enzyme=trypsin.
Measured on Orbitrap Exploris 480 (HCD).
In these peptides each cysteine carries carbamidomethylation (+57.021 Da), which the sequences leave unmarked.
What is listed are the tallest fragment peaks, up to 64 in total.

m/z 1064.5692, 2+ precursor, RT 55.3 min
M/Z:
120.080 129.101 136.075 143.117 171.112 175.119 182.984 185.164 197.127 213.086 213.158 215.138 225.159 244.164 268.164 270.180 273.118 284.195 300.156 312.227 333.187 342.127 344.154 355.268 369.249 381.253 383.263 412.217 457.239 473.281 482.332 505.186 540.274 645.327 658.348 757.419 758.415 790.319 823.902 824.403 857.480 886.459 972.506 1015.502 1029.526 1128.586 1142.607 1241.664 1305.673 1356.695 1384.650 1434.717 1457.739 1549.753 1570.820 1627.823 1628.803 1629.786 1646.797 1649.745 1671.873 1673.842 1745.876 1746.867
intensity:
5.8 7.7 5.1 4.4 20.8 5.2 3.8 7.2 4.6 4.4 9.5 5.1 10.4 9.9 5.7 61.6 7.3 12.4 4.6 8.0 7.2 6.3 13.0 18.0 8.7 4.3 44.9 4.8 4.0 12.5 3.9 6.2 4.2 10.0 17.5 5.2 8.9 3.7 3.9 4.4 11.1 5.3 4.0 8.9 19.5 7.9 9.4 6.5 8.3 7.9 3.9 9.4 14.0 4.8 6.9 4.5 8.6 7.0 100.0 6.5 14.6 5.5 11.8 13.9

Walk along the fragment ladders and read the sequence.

At charge 2+, a precursor m/z of 1064.5692 gives a neutral mass of 2127.124 Da.

In the y series, reading runs from the C-terminus and begins at water plus a proton (19.018):
y1 175.119: +156.101 = R
y? 473.281: +298.162 = an unresolved gap
y? 645.327: +172.046 = maybe D + G; order not shown
y? 758.415: +113.088 = L/I
y? 857.480: +99.065 = V
y? 972.506: +115.026 = D
y? 1029.526: +57.020 = G
y? 1142.607: +113.081 = L/I
y? 1305.673: +163.066 = Y
y? 1434.717: +129.044 = E
y? 1549.753: +115.036 = D
y? 1646.797: +97.044 = P
y? 1745.876: +99.079 = V
Subtract the last y ion from the whole peptide (MH+): 382.26 = an unresolved gap

Reading the b ions from the N-terminus, with a proton (1.007) as the start:
b2 171.112: +170.105 = maybe A + V, or G + L/I; order not shown
b3 270.180: +99.068 = V
b4 383.263: +113.083 = L/I
b5 482.332: +99.069 = V

Sequence with mass gaps: [170.105 Da]VLVPDEYLGDVL[172.046 Da][298.162 Da]R. Any L could be I.

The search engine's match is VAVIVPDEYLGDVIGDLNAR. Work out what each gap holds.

VA weighs 170.106, for the gap of 170.105.
GD weighs 172.048, for the gap of 172.046.
LNA weighs 298.164, for the gap of 298.162.
Peptide mass: 2127.121 Da (calculated).

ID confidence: 99%
Ions assigned: 175.119 -> y1, 473.281 -> y4, 645.327 -> y6, 758.415 -> y7, 857.480 -> y8, 972.506 -> y9, 1029.526 -> y10, 1142.607 -> y11, 1305.673 -> y12, 1434.717 -> y13, 1549.753 -> y14, 1646.797 -> y15, 823.902 -> y15²⁺, 1745.876 -> y16, 171.112 -> b2, 270.180 -> b3, 383.263 -> b4, 482.332 -> b5, 143.117 -> a2, 355.268 -> a4, 185.164 -> int VI-CO, 197.127 -> int VP, 213.086 -> int PD, 213.158 -> int VI, 284.195 -> int AVI, 312.227 -> int VIV, 342.127 -> int PDE, 505.186 -> int PDEY, 136.075 -> Imm-Y, 824.403 -> y15²⁺ 13C, 1746.867 -> y16 13C